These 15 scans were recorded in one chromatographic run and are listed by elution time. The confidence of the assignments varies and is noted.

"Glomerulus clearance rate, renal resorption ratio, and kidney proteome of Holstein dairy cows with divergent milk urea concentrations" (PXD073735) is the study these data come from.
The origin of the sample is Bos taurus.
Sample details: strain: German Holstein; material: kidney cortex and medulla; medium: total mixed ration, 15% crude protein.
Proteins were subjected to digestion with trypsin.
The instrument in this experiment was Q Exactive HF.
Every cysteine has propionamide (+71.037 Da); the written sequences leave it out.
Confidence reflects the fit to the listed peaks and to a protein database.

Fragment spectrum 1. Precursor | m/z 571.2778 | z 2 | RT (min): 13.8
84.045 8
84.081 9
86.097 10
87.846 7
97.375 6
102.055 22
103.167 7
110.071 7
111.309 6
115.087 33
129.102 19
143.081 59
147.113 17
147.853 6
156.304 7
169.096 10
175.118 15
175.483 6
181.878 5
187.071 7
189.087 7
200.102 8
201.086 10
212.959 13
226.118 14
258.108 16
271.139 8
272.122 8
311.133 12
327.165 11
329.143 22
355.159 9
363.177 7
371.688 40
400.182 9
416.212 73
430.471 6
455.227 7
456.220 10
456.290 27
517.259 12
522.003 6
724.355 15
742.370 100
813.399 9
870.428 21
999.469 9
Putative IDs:
#1 AAEGAPQTPGDK (confidence 99%)
Peaks accounted for: y1 at 147.113, y4 at 416.212, y5 at 517.259, y7 at 742.370, y7(2+) at 371.688, y8 at 813.399, y9 at 870.428, y10 at 999.469, b2 at 143.081, b3 at 272.122, b4 at 329.143, b5 at 400.182, y1-H2O at 129.102, y7-H2O at 724.355, y7-NH3(2+) at 363.177, b4-H2O at 311.133, a2 at 115.087, internal AP at 169.096, internal EG at 187.071, internal AE at 201.086, internal PQ at 226.118, internal AEG at 258.108, internal PQT at 327.165, internal EGAP at 355.159, E-H2O immonium at 84.045, K-NH3 immonium at 84.081, E immonium at 102.055

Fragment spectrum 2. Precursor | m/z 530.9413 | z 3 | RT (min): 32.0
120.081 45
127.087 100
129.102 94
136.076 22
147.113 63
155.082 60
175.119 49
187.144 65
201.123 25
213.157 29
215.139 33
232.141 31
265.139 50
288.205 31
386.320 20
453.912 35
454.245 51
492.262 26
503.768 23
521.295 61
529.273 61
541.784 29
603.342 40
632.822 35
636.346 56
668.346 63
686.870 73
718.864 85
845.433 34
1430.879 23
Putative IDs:
#1 GPTAM(ox)TR(me2)FGVPAEGR (confidence 35%)
Peaks accounted for: y1 at 175.119, y2 at 232.141, y5 at 529.273, y5(2+) at 265.139, y11(2+) at 632.822, y12(2+) at 668.346, y13(2+) at 718.864, b2 at 155.082, y12-CH4SO(2+) at 636.346, y13-CH4SO(2+) at 686.870, a2 at 127.087, F immonium at 120.081

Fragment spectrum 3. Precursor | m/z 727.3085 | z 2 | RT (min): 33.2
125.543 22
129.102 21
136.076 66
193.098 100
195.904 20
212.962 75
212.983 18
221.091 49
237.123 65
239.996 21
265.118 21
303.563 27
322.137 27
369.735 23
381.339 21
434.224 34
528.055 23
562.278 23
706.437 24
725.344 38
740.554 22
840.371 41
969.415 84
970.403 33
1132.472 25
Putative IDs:
#1 GYTYEDYQDTAK (confidence 99%)
Peaks accounted for: y4 at 434.224, y5 at 562.278, y6 at 725.344, y7 at 840.371, y8 at 969.415, y9 at 1132.472, b2 at 221.091, b3 at 322.137, y1-H2O at 129.102, a2 at 193.098, internal YT-CO at 237.123, internal YT at 265.118, Y immonium at 136.076

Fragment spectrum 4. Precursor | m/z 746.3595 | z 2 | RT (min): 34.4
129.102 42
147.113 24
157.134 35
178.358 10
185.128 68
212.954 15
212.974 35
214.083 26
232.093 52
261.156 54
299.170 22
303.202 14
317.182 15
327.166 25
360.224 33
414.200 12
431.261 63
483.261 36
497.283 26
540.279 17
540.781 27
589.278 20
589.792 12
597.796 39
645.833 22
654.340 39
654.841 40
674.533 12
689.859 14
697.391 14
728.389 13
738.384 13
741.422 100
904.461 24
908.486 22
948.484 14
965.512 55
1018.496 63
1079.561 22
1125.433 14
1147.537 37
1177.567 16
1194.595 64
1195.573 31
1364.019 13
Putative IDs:
#1 SGSLENM(diox)PNVGINK (confidence 90%)
Peaks accounted for: y1 at 147.113, y2 at 261.156, y4 at 431.261, y7 at 741.422, y8 at 904.461, y9 at 1018.496, y10 at 1147.537, b3 at 232.093, y1-H2O at 129.102, b3-H2O at 214.083, b4-H2O at 327.166

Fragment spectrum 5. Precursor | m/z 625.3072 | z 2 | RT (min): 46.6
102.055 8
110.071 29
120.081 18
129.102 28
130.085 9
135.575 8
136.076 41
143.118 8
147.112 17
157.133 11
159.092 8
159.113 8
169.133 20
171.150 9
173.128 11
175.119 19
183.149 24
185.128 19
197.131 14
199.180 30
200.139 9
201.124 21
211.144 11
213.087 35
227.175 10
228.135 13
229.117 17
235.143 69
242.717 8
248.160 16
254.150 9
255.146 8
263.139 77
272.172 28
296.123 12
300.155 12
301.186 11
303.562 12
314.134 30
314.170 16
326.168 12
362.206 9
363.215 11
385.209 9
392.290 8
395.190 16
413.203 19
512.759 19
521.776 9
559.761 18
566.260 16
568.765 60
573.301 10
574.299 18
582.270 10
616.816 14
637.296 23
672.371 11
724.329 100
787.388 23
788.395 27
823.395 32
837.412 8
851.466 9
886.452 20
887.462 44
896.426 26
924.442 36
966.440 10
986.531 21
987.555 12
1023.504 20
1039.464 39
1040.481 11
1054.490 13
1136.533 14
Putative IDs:
#1 LPDTVSAIM(diox)DR (confidence 85%)
Peaks accounted for: y1 at 175.119, y4 at 566.260, y5 at 637.296, y6 at 724.329, y7 at 823.395, y8 at 924.442, y9 at 1039.464, y10 at 1136.533, y10(2+) at 568.765, b2 at 211.144, b3 at 326.168, y10-H2O(2+) at 559.761, a2 at 183.149, internal PDT-H2O at 296.123, internal PDT at 314.134, internal PDTV at 413.203

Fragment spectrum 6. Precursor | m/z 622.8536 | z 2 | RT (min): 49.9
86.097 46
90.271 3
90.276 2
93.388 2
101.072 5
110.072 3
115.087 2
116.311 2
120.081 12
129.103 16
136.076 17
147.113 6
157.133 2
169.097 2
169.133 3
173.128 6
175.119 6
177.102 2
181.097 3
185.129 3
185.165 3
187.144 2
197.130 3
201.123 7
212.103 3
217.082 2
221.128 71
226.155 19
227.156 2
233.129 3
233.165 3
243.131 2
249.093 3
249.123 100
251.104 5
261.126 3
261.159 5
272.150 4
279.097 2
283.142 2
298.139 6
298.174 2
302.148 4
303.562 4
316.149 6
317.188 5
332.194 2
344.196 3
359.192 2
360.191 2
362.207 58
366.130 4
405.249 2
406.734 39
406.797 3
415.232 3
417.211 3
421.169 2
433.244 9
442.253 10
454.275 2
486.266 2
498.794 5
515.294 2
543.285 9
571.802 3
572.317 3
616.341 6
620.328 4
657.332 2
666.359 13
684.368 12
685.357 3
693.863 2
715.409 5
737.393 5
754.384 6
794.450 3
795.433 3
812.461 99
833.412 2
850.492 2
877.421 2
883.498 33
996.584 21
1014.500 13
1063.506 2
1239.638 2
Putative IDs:
#1 TFLAPVTRPDK (confidence 99%)
Peaks accounted for: y1 at 147.113, y3 at 359.192, y4 at 515.294, y5 at 616.341, y6 at 715.409, y7 at 812.461, y7(2+) at 406.734, y8 at 883.498, y8(2+) at 442.253, y9 at 996.584, y9(2+) at 498.794, b2 at 249.123, b3 at 362.207, b4 at 433.244, y1-H2O at 129.103, y7-H2O at 794.450, y7-NH3 at 795.433, b3-H2O at 344.196, b4-H2O at 415.232, a2 at 221.128, a4 at 405.249, internal LA-CO at 157.133, internal AP at 169.097, internal PV-CO at 169.133, internal VT-CO at 173.128, internal LA at 185.129, internal PV at 197.130, internal VT at 201.123, internal FL-CO at 233.165, internal FL at 261.159, internal PVT at 298.174, internal FLA at 332.194, internal PVTR at 454.275, internal PVTRPD at 666.359, L/I immonium at 86.097, F immonium at 120.081

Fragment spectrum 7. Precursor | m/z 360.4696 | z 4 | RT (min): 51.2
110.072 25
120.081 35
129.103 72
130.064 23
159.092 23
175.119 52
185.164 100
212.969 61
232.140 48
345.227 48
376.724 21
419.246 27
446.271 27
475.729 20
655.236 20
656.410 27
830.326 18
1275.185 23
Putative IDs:
#1 LVPGWTKPITIGR with an M+1 precursor (confidence 90%)
Peaks accounted for: y1 at 175.119, y2 at 232.140, y3 at 345.227, y4 at 446.271, y6 at 656.410, a2 at 185.164, W immonium at 159.092

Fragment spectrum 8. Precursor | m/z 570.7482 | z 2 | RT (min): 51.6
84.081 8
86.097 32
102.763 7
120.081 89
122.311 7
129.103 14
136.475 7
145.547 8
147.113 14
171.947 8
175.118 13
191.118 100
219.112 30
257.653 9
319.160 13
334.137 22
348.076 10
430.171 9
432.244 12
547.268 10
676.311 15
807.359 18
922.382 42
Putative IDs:
#1 AFDMEDLGDK (confidence 99%)
Peaks accounted for: y1 at 147.113, y3 at 319.160, y4 at 432.244, y5 at 547.268, y6 at 676.311, y7 at 807.359, y8 at 922.382, b2 at 219.112, b3 at 334.137, y1-H2O at 129.103, a2 at 191.118, K-NH3 immonium at 84.081, L/I immonium at 86.097, F immonium at 120.081

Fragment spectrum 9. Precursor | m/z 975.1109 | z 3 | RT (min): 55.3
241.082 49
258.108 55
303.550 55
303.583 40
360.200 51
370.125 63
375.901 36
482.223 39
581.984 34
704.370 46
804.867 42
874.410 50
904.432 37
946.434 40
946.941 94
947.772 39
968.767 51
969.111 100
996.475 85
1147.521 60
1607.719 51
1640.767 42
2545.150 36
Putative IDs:
#1 QEELESTDVGVQGGAFEGTHM(ox)GPFVER with an M+1 precursor (confidence 55%)
Peaks accounted for: y6 at 704.370, y15 at 1607.719, y18(2+) at 946.434, y22(2+) at 1147.521, b2 at 258.108, b2-NH3 at 241.082, b3-NH3 at 370.125, b4-H2O at 482.223, p-H2O(3+) at 968.767, p-NH3(3+) at 969.111, y18(2+)+i at 946.941

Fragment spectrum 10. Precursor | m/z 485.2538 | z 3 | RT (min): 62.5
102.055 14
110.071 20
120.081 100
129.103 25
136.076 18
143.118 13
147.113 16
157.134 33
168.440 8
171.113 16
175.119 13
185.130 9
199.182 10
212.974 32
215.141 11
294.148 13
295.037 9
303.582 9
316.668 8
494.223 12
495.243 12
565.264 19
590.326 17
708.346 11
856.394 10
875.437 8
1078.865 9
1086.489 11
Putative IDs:
#1 ALGLLESGFAAEM(ox)K with an M+1 precursor (confidence 90%)
Peaks accounted for: y1 at 147.113, y2 at 294.148, y4 at 494.223, y5 at 565.264, y8 at 856.394, b2 at 185.130, y1-H2O at 129.103, a2 at 157.134, internal LG-CO at 143.118, internal LG at 171.113, E immonium at 102.055, F immonium at 120.081

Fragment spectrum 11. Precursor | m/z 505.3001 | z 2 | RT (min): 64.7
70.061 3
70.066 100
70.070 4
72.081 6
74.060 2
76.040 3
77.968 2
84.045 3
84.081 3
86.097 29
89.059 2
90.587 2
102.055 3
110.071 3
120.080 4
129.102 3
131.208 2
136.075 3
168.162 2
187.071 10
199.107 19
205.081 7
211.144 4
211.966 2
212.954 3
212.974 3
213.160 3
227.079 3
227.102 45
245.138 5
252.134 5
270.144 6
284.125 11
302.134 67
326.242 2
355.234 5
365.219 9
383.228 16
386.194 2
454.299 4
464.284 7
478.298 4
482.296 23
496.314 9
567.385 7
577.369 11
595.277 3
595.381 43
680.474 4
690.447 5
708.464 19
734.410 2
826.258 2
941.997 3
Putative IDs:
#1 IPATIVLPEG (confidence 99%)
Peaks accounted for: y1 at 76.040, y2 at 205.081, y3 at 302.134, b2 at 211.144, b4 at 383.228, b5 at 496.314, b6 at 595.381, b7 at 708.464, y2-H2O at 187.071, y3-H2O at 284.125, b4-H2O at 365.219, b5-H2O at 478.298, b6-H2O at 577.369, a4 at 355.234, a6 at 567.385, a7 at 680.474, internal PE-CO at 199.107, internal IV at 213.160, internal PE at 227.102, internal PAT-H2O at 252.134, internal PAT at 270.144, internal IVL at 326.242, internal PATIV at 482.296, P immonium at 70.066, V immonium at 72.081, T immonium at 74.060, E-H2O immonium at 84.045, L/I immonium at 86.097, E immonium at 102.055

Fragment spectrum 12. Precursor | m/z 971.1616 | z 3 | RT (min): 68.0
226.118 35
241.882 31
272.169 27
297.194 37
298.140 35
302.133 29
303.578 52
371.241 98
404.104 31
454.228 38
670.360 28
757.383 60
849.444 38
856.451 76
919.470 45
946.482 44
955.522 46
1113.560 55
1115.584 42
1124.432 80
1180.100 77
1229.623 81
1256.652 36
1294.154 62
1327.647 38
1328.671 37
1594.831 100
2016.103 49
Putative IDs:
#1 VGPAEVENALAEHPAVAE(me)SAVVSSPDPVR (confidence 35%)
Peaks accounted for: y3 at 371.241, y6 at 670.360, y7 at 757.383, y8 at 856.451, y9 at 955.522, y12 at 1256.652, y16 at 1594.831, y22(2+) at 1115.584, y23(2+) at 1180.100, y24(2+) at 1229.623, y25(2+) at 1294.154, b5 at 454.228, internal GPA at 226.118, internal PAE at 298.140, internal AE(me)S at 302.133

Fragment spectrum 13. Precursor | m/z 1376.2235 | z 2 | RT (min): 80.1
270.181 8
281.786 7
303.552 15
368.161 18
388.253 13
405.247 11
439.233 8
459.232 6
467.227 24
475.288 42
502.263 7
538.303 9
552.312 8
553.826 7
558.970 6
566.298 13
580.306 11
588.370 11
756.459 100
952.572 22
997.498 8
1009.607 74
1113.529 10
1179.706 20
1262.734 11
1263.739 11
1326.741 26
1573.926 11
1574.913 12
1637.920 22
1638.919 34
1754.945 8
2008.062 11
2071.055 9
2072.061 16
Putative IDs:
#1 IVGYFVSGCDPTIM(ox)GIGPVPAISGALK with an M+2 precursor (confidence 99%)
Peaks accounted for: y4 at 388.253, y5 at 475.288, y6 at 588.370, y8 at 756.459, y10 at 952.572, y11 at 1009.607, y13 at 1179.706, y14 at 1326.741, y17 at 1637.920, y21 at 2071.055, b3 at 270.181, b5 at 580.306, y17-CH4SO at 1573.926, a5 at 552.312, internal GYF at 368.161, internal VGYF at 467.227, y17+i at 1638.919, y21+i at 2072.061

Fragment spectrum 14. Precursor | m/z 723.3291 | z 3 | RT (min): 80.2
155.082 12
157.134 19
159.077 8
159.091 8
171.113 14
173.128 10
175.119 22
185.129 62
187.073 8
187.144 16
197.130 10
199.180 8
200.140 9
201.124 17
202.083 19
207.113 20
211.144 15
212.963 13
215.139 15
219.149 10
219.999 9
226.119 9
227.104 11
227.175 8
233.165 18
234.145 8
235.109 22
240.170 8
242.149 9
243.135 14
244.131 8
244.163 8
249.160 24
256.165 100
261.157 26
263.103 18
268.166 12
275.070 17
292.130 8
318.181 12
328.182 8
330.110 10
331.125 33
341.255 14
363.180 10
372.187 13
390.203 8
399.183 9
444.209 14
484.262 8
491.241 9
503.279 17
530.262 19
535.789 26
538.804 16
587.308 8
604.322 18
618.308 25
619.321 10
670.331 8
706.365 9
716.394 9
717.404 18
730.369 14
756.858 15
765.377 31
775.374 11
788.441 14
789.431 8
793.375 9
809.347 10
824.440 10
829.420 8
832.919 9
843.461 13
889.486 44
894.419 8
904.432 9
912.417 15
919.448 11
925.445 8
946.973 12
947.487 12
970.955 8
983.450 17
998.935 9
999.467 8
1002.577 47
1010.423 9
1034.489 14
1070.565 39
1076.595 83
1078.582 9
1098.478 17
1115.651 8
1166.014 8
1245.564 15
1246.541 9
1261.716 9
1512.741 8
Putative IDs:
#1 YAGESFPGIFDAM(ox)FDIENK with an M+1 precursor (confidence 99%)
Peaks accounted for: y2 at 261.157, y3 at 390.203, y4 at 503.279, y5 at 618.308, y6 at 765.377, y7 at 912.417, y8 at 983.450, y9 at 1098.478, y10 at 1245.564, y13(2+) at 756.858, b2 at 235.109, b3 at 292.130, b8 at 809.347, y2-NH3 at 244.131, y3-H2O at 372.187, y4-H2O(2+) at 243.135, y7-H2O at 894.419, y9-CH4SO at 1034.489, b9-H2O at 904.432, a2 at 207.113

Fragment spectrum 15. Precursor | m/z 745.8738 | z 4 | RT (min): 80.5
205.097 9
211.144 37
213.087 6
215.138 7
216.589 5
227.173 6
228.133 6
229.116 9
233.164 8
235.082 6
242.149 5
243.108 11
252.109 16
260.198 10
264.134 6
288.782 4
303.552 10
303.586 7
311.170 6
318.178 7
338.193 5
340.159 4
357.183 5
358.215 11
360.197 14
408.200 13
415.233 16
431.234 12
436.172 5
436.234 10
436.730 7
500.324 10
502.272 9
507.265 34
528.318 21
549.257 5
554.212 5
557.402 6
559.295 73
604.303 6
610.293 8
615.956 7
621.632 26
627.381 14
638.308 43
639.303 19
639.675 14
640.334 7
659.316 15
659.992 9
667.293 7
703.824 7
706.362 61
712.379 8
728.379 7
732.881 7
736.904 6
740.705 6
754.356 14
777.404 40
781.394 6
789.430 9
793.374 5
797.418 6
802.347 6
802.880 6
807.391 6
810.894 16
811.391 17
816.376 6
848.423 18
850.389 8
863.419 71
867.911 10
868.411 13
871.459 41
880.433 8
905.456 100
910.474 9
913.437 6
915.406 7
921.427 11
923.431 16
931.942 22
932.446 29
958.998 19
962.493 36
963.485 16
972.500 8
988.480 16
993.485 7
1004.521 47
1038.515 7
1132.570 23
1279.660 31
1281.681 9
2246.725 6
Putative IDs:
#1 NHGVVMPDANKENTLNQLVGAAFGAAGQR with an M+1 precursor (confidence 75%)
#2 NHGVVMPDANKENTLN(deam)QLVGAAFGAAGQR (confidence 15%)
Peaks accounted for, assuming the first: y3 at 360.197, y4 at 431.234, y5 at 502.272, y6 at 559.295, y7 at 706.362, y8 at 777.404, y9 at 848.423, y10 at 905.456, y11 at 1004.521, y15(2+) at 736.904, y23(3+) at 781.394, b2 at 252.109, b4 at 408.200, b5 at 507.265, b6 at 638.308, b8 at 850.389, b9 at 921.427, b13(2+) at 703.824, b14(2+) at 754.356, b15(2+) at 810.894, b16(2+) at 867.911, b17(2+) at 931.942, b17(3+) at 621.632, b18(2+) at 988.480, b18(3+) at 659.316, y15-NH3(2+) at 728.379, b2-NH3 at 235.082, b17-NH3(2+) at 923.431, internal FG at 205.097, internal PD at 213.087, internal TL at 215.138, internal LN at 228.133, internal QL at 242.149, internal NQ at 243.108, b15(2+)+i at 811.391, b16(2+)+i at 868.411, b17(2+)+i at 932.446